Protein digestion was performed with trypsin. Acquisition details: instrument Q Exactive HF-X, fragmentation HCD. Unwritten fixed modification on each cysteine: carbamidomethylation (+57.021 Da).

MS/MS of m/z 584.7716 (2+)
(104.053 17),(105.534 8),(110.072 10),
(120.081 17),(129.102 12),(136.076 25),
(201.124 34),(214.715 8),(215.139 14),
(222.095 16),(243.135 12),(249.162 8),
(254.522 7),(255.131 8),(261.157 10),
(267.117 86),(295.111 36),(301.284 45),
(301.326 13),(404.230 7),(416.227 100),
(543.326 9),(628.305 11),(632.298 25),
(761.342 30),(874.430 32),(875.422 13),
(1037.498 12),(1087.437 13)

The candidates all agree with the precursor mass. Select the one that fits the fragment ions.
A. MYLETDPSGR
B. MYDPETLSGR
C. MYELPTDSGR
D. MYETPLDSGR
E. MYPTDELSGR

A, sequence MYLETDPSGR.

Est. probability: 0.99
Labelled peaks:
416.227	y4
632.298	y6
761.342	y7
874.430	y8
1037.498	y9
295.111	b2
267.117	a2
215.139	int. LE-CO
243.135	int. LE
104.053	imm M
136.076	imm Y